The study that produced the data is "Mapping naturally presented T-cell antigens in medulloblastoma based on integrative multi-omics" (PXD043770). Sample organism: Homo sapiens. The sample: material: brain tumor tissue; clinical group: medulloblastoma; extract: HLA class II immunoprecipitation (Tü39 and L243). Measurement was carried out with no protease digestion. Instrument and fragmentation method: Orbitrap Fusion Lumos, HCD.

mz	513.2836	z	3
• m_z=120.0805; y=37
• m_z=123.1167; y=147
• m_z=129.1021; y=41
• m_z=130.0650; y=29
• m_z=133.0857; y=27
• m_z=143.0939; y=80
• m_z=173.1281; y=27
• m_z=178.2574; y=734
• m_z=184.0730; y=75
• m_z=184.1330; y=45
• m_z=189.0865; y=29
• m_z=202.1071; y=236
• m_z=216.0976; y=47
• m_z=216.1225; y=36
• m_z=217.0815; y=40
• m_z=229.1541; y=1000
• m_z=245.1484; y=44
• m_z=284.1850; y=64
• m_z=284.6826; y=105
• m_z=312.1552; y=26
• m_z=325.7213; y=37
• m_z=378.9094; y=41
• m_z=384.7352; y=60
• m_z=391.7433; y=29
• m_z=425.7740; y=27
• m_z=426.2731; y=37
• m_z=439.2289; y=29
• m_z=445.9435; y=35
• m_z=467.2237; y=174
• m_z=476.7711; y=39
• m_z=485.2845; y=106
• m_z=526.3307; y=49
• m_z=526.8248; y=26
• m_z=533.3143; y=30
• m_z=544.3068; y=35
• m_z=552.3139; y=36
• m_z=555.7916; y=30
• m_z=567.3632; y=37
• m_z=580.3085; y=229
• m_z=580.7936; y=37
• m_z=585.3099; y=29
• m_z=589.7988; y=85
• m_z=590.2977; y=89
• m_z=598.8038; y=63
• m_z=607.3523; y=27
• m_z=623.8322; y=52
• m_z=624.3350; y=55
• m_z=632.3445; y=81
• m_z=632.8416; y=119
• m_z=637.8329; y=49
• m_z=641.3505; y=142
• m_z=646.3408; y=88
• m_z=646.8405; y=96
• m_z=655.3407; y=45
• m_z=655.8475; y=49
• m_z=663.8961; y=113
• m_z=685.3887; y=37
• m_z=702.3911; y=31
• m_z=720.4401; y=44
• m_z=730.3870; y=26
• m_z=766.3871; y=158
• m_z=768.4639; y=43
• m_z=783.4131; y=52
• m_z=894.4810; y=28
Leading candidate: DTLHIWKTNSLPL, probability 75% or DTIHIWKTNSLPL, probability 25%
Neutral mass: 1536.829 Da
Peak annotations under the best match:
a2	189.09
b2	217.08
y2	229.15
b3-H2O	312.16
b7-NH3²⁺	439.23
b4	467.22
a5	552.31
b5	580.31
b10-H2O²⁺	589.80
b10-NH3²⁺	590.30
b10²⁺	598.80
b11-H2O²⁺	646.34
b11-H2O²⁺ 13C	646.84
b11²⁺	655.34
b11²⁺ 13C	655.85
b6	766.39
b7	894.48